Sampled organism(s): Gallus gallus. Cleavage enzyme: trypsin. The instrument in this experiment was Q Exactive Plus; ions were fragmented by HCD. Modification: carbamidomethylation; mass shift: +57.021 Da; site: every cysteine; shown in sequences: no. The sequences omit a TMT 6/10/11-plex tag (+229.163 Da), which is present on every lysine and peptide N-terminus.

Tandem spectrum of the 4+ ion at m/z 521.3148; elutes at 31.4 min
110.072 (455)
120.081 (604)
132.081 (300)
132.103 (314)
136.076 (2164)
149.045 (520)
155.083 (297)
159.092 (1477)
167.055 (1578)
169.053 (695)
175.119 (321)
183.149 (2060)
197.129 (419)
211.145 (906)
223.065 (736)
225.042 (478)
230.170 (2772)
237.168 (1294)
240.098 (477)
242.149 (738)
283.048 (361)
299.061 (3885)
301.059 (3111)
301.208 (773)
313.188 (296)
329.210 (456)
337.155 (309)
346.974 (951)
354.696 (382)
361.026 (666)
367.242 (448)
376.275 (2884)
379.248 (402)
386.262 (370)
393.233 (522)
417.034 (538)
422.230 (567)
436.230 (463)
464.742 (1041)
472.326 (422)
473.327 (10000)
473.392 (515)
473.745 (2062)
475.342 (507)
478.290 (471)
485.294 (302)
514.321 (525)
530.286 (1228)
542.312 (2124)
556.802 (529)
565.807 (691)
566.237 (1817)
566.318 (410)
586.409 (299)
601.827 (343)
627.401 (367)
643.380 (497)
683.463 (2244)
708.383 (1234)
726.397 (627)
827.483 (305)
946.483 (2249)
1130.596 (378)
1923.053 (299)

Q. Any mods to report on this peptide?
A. No reportable modification.

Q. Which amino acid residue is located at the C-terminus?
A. K (lysine).

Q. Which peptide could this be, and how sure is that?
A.
* APSGPSYGLAAVVPLPK (firm, 99%)

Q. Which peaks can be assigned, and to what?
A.
mz,ion
136.076,imm Y
230.170,intact tag
237.168,y2²⁺
242.149,int GLA
301.208,b1
313.188,int GLAA
376.275,y1
473.327,y2
485.294,b3
514.321,a4
542.312,b4
586.409,y3
683.463,y4
708.383,b6-H2O
726.397,b6
946.483,b8
1130.596,b10

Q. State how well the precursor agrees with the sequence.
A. Expected m/z 521.3145; deviation +0.5 ppm.

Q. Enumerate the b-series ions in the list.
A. b1, b3, b4, b6, b8 and b10.

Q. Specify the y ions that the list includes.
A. y1, y2, y3 and y4.